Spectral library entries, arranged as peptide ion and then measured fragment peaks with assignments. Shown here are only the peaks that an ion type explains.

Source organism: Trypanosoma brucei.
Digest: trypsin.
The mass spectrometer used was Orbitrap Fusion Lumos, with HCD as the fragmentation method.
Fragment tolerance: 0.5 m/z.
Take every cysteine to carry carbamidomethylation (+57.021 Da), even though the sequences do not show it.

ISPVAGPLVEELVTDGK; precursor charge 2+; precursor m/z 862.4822
BEGIN PEAKS
173.1 / 21.3 = a2
183.1 / 13.6 = b2-H2O
201.1 / 19.0 = b2
204.2 / 25.8 = y2
280.2 / 21.5 = b3-H2O
319.1 / 17.8 = y3
369.2 / 16.2 = a4
397.3 / 15.8 = b4
403.2 / 33.2 = y4-NH3
420.3 / 45.3 = y4
468.3 / 14.3 = b5
507.4 / 15.5 = b6-H2O
519.4 / 27.3 = y5
600.3 / 20.9 = y11++
632.3 / 31.7 = y6
633.3 / 14.1 = y6 iso1
761.4 / 22.8 = y7
762.6 / 40.1 = y15++
853.7 / 13.3 = parent-H2O++
890.5 / 48.6 = y8
891.5 / 15.0 = y8 iso1
989.6 / 31.5 = y9
1199.7 / 73.6 = y11
1200.7 / 42.0 = y11 iso1
1256.8 / 99.4 = y12
1257.8 / 42.8 = y12 iso1
1327.8 / 100.0 = y13
1328.8 / 61.5 = y13 iso1
1426.8 / 16.5 = y14
END PEAKS
Probability correct: 99%